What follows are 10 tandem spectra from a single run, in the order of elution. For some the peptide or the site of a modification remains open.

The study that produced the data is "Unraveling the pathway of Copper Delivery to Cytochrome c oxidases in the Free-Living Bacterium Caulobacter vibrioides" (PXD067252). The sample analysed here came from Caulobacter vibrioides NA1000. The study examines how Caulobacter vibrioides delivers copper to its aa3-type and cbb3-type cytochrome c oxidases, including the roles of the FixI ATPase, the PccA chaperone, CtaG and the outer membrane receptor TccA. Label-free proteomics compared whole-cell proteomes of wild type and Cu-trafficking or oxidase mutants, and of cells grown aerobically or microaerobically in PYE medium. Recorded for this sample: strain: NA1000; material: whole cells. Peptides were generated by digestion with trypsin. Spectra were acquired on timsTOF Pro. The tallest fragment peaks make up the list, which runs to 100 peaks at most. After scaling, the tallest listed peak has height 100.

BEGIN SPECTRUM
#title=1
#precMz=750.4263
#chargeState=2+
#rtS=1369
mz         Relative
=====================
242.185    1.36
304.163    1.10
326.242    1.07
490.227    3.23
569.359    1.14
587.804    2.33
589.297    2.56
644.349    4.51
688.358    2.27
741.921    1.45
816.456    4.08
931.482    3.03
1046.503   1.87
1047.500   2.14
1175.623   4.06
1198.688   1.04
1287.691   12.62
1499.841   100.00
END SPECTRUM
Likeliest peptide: LVLKDDKVVGEER
Estimated confidence: near certain
PTMs: none; Bond coverage: 9 of 12; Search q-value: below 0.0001
Peak labels:
y2	304.163
b3	326.242
y4	490.227
b5	569.359
y10 2+	587.804
y5	589.297
y11 2+	644.349
y6	688.358
prec-NH3 2+	741.921
y7	816.456
y8	931.482
y9	1046.503
y9 M+1	1047.500
y11	1287.691
prec	1499.841

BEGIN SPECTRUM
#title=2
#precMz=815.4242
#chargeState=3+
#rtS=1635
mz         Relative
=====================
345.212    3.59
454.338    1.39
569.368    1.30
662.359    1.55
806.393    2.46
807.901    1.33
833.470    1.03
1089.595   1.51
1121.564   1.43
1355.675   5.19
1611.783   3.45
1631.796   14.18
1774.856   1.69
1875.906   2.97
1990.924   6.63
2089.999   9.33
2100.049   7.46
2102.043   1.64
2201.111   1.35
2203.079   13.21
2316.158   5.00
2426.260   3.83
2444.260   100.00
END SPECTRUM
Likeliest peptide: KIIVDTYGGAAPHGGGAFSGKDPTK
Estimated confidence: very likely
PTMs: none; Bond coverage: 10 of 24; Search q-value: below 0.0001
Peak labels:
y3	345.212
b4	454.338
b5	569.368
b13 2+	662.359
y18 2+	806.393
b7	833.470
b11	1089.595
y12	1121.564
y14	1355.675
y18	1611.783
y19	1774.856
y20	1875.906
y21	1990.924
y22	2089.999
b22	2100.049
y23	2203.079
y24	2316.158
prec	2444.260

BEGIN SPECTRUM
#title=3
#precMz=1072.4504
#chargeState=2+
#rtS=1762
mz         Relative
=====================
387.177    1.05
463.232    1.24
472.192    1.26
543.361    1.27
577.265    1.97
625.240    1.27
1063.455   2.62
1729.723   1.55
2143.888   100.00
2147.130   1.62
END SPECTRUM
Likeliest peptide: GGGGWGGGGGGGFSGGGGSFGGGGSSGR
Estimated confidence: toss-up
Peak labels:
y5	463.232
b6	472.192
y7	577.265
b9-H2O	625.240
prec-H2O 2+	1063.455
y23	1729.723
prec	2143.888

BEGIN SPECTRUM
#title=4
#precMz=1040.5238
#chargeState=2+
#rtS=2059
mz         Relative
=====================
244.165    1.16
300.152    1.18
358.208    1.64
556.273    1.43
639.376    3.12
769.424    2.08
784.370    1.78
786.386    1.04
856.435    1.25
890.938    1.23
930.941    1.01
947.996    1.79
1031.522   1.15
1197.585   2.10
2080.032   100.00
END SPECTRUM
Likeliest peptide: GEIAGAGLDVYEHEPAINPK
Estimated confidence: very likely
PTMs: none; Bond coverage: 7 of 19; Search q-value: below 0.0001
Peak labels:
y2	244.165
b3	300.152
y3	358.208
b7	556.273
y6	639.376
b9	784.370
y17 2+	890.938
prec-H2O 2+	1031.522
y10	1197.585
prec	2080.032

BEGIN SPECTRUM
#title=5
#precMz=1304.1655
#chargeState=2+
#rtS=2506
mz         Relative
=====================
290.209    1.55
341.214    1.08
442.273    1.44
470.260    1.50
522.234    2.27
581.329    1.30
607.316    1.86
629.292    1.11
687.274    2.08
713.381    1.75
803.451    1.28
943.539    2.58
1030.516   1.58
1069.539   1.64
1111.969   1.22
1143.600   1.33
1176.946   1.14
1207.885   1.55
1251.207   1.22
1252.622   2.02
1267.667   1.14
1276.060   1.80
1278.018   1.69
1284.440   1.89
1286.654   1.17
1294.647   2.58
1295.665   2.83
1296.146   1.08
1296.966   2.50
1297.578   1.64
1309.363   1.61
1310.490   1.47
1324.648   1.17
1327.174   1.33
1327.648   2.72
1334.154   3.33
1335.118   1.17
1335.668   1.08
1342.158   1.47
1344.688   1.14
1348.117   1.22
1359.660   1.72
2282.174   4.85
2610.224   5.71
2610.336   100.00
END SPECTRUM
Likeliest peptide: LQVEHPVTEMVTGQDLVEWQLR
Estimated confidence: very likely
PTMs: none; Bond coverage: 6 of 21; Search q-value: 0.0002
Peak labels:
b3	341.214
b4	470.260
b5	607.316
y5-H2O	713.381
b7	803.451
y7	943.539
y18 2+	1069.539
prec-NH3 2+	1295.665
y11-NH3	1327.648
y11	1344.688

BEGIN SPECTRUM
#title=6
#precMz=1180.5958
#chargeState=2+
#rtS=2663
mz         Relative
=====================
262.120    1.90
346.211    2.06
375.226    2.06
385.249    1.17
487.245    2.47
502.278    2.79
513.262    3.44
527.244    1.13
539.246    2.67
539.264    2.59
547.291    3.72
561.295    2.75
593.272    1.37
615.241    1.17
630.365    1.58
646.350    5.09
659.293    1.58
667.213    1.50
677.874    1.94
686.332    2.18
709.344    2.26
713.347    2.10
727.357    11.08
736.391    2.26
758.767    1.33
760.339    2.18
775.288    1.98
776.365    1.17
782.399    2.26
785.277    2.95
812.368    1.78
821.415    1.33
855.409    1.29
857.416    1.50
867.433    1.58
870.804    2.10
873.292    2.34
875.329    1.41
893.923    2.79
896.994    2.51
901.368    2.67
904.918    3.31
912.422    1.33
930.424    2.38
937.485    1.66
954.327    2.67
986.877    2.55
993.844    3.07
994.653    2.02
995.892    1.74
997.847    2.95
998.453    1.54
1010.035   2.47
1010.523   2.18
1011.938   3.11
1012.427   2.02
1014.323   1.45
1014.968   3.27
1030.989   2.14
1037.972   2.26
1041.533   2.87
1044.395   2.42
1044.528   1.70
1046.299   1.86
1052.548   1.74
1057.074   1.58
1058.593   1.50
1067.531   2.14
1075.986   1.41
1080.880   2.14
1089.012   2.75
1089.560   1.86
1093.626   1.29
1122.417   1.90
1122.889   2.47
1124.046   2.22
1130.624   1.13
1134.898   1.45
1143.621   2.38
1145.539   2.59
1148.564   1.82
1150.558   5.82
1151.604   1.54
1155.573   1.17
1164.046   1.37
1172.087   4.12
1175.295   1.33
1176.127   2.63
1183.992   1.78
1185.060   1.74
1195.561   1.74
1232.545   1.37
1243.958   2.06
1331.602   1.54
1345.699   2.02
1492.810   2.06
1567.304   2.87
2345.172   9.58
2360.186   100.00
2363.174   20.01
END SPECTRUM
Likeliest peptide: LNDPSSIQGGFNSGNLLVGDISR
Estimated confidence: very likely
PTMs: none; Bond coverage: 7 of 22; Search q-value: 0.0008
Peak labels:
b5	527.244
y5	547.291
y6	646.350
b7-H2O	709.344
b7	727.357
b8	855.409
y22 2+	1124.046
y11	1130.624
prec-NH3 2+	1172.087
prec	2360.186

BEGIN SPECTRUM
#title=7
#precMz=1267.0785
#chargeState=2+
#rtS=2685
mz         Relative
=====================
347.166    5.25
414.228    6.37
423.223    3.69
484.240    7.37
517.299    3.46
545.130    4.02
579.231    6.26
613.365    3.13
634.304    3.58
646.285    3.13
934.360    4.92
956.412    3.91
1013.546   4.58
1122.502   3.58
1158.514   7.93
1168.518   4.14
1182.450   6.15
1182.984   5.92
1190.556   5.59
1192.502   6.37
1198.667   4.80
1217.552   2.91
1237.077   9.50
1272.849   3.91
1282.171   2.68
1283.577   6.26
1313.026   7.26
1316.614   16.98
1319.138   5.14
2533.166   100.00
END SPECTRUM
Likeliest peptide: DSPMFQGLAGVGGVETVWMSHGDR
Estimated confidence: toss-up
Peak labels:
y3	347.166
b22 2+	1122.502
b13	1217.552
b14	1316.614
prec	2533.166

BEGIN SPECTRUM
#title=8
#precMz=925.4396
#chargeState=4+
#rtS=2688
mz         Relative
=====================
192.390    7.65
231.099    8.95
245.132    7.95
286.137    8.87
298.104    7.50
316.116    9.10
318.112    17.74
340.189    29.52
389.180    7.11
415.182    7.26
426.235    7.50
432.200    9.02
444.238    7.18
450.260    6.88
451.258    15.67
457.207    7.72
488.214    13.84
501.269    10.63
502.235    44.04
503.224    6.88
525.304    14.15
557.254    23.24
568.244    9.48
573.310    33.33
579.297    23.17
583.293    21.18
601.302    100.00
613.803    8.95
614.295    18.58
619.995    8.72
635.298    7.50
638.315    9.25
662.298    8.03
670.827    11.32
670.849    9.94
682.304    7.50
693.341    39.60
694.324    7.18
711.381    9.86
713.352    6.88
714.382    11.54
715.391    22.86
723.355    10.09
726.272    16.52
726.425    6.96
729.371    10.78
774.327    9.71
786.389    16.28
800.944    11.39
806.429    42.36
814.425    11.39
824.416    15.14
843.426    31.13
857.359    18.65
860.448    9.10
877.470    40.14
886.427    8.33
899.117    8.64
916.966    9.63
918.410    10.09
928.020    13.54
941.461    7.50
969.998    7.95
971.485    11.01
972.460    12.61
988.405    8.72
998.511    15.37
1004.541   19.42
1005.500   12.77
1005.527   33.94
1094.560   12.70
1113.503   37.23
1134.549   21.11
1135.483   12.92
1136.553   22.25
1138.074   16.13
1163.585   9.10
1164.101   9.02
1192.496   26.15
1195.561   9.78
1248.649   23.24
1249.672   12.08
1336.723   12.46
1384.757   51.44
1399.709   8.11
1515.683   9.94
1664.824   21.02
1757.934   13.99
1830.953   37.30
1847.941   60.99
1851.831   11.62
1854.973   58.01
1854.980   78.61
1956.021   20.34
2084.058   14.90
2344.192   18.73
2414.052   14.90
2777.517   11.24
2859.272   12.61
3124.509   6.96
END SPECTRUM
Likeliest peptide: EEGAGDQGIMFGYASTETPELMPATLQYSHNILK
Estimated confidence: very likely
PTMs: none; Bond coverage: 11 of 33; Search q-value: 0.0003
Peak labels:
a2	231.099
b3-H2O	298.104
b3	316.116
PEL internal	340.189
b8-H2O	726.272
y19 3+	729.371
y14-NH3 2+	806.429
b9	857.359
y17-NH3 2+	969.998
b10	988.405
b11	1135.483
y21-H2O 2+	1163.585
y21-NH3 2+	1164.101
b12	1192.496
y12	1384.757
y15	1757.934
y16	1854.980
y17	1956.021
y21	2344.192
Further peaks fit a co-eluting peptide: ALMGEVIEQALNETTTK (2+, m/z 924.48): b5 502.235, y5 579.297, b6 601.302, y6 693.341, b7 714.382, b8 843.426, y8 877.470, b9 971.485, y9 1005.527

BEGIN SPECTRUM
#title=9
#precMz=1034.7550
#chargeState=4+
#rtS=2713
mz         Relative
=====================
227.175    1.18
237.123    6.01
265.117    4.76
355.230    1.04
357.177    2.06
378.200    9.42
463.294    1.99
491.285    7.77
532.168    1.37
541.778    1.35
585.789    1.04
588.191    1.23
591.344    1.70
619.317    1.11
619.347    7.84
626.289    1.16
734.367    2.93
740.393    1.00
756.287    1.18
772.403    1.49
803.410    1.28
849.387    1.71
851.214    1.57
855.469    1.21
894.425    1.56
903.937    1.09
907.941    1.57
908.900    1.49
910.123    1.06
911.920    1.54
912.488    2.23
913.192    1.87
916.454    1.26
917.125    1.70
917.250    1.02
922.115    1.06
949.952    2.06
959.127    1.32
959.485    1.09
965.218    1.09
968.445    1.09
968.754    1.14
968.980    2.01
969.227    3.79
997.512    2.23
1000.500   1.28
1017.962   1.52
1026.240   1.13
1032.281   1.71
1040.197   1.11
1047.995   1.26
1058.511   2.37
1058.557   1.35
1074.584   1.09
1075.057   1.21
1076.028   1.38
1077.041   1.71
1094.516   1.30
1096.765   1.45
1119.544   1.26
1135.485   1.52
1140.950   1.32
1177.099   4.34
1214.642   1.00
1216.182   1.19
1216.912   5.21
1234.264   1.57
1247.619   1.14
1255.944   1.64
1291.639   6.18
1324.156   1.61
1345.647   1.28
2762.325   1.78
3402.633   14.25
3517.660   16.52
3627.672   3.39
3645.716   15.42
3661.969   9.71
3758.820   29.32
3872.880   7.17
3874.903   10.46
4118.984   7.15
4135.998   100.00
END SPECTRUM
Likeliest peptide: TYLLQDDDGQIIDAHSISAGLDYPGIGPEHSFLHDIGR
Estimated confidence: toss-up
Peak labels:
a2	237.123
b2	265.117
LLQ internal	355.230
LQD internal	357.177
b3	378.200
b4	491.285
a5	591.344
b5	619.347
b6	734.367
b7	849.387
b17 2+	949.952
y20 2+	1076.028
y21 2+	1119.544
y37 3+	1345.647
y32	3402.633
y33	3517.660
y34-H2O	3627.672
y34	3645.716
y35	3758.820
prec	4135.998

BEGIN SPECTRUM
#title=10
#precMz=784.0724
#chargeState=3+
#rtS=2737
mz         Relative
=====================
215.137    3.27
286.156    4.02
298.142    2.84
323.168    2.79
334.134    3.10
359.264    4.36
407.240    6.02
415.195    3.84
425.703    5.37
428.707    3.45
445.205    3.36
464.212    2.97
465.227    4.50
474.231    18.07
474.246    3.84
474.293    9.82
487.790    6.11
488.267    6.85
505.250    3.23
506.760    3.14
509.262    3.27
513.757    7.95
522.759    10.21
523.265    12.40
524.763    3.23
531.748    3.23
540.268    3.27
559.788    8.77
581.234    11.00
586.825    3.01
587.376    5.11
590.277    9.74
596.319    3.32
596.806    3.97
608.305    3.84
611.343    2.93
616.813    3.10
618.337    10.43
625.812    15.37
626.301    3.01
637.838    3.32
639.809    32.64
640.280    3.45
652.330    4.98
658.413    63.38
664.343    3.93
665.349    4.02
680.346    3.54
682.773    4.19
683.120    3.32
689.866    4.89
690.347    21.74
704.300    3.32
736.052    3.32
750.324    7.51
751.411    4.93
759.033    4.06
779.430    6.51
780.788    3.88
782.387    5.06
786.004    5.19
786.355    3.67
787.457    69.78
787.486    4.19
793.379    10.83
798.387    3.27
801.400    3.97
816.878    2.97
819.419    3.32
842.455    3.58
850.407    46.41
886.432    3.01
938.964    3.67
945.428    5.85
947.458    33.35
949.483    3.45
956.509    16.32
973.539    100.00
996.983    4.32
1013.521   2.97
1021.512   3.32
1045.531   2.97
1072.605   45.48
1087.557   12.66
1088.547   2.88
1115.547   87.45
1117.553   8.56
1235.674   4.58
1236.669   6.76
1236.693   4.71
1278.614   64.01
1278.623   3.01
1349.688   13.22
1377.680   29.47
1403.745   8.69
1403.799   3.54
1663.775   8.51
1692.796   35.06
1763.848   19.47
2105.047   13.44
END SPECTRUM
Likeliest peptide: VVAHAGEEGPPAYVWEAIDLVK
Estimated confidence: near certain
PTMs: none; Bond coverage: 15 of 21; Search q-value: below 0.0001
Peak labels:
VW internal	286.156
y3	359.264
b4	407.240
VWE internal	415.195
b9 2+	425.703
b10-H2O 2+	465.227
b10 2+	474.231
y4	474.293
b11-H2O 2+	513.757
b11 2+	522.759
b11 2+ M+1	523.265
y5	587.376
y10 2+	618.337
b13 2+	639.809
y6	658.413
b7	664.343
b14-H2O 2+	680.346
y14 2+	779.430
b15 2+	782.387
y7	787.457
b8	793.379
b9	850.407
b18 2+	938.964
b10	947.458
y8-NH3	956.509
y8	973.539
y9	1072.605
a12	1087.557
b12	1115.547
y21-NH3 2+	1117.553
y10	1235.674
y10 M+1	1236.669
b13	1278.614
a14	1349.688
b14	1377.680
y12	1403.745
b16	1692.796
b17	1763.848
b20	2105.047